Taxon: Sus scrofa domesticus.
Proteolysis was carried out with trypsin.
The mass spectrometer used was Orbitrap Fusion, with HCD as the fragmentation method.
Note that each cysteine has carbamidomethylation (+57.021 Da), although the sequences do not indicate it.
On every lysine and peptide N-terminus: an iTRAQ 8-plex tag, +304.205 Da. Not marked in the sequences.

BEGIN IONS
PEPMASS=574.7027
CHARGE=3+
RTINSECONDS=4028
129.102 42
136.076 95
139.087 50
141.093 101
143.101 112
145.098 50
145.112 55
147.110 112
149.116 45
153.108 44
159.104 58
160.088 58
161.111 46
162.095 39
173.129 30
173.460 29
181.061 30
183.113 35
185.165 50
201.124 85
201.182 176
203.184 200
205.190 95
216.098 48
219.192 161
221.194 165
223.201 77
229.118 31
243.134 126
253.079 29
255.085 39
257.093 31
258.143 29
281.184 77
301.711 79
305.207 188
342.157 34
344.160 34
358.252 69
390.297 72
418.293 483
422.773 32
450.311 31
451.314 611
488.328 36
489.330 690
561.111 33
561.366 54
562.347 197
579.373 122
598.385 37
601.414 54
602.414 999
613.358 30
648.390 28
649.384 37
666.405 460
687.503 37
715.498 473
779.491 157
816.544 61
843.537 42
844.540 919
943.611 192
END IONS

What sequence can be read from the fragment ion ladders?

Precursor neutral mass is 1721.086 Da (m/z 574.7027, charge state 3+).

y ions read from the C-terminal end; the starting point is water plus a proton (19.018):
y1 451.314: +432.296 = K(+304.21)
y2 579.373: +128.059 = Q
y3 666.405: +87.032 = S
y4 779.491: +113.086 = L/I
From the last y ion to the intact peptide (MH+): 942.60 = a gap of unknown composition

b series, read from the N-terminus, starting from a proton (1.007):
b1 418.293: +417.286 = L/I with the terminal +304.21
b2 489.330: +71.037 = A
b3 602.414: +113.084 = L/I
b4 715.498: +113.084 = L/I
b5 844.540: +129.042 = E
b6 943.611: +99.071 = V

matched_peptide = IALLEVLSQK; calculated_mass = 1721.091 Da. The mass differences alone cannot distinguish L from I.

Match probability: 0.99
Fragment matches: 173.129 (internal LS-CO); 183.113 (internal LS-H2O); 201.124 (internal LS); 216.098 (internal SQ); 229.118 (internal EV); 243.134 (internal LE); 390.297 (a1); 418.293 (b1); 451.314 (y1); 489.330 (b2); 561.366 (y2-H2O); 562.347 (y2-NH3); 579.373 (y2); 602.414 (b3); 648.390 (y3-H2O); 649.384 (y3-NH3); 666.405 (y3); 687.503 (a4); 715.498 (b4); 779.491 (y4); 816.544 (a5); 844.540 (b5); 943.611 (b6)